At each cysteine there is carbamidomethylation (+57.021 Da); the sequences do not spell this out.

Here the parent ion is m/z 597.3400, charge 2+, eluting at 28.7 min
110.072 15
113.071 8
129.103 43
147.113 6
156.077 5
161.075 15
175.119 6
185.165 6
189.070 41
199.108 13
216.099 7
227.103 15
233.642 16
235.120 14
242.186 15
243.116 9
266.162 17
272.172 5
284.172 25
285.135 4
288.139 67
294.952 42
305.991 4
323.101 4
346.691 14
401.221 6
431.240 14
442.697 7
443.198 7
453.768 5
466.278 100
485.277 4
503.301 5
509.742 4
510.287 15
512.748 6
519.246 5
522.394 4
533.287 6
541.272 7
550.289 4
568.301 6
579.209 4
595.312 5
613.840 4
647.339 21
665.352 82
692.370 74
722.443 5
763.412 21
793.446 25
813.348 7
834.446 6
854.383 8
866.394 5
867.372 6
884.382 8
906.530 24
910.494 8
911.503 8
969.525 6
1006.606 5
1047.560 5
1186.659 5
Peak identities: 147.113 y1 +K; 284.172 y2 +H; 431.240 y3 +F; 568.301 y4 +H; 665.352 y5 +P; 793.446 y6 +K; 906.530 y7 +L; 453.768 y7^2; 503.301 y8^2 +V; 189.070 b2 +GM; 288.139 b3 +V; 401.221 b4 +L; 910.494 b8; 1047.560 b9 +H; 129.103 y1-18; 266.162 y2-18; 550.289 y4-18; 161.075 a2; 519.246 int PHFH; 110.072 immonium H; 911.503 b8+i
Candidates, best first: {"GMVLKPHFHK": 0.90}
PTMs: none
Molecular formula: C56H88N16O11S
Bonds covered: 8 of 9
Precursor neutral mass: 1192.665 Da

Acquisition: The sample is from Homo sapiens. Peptides were fragmented with HCD.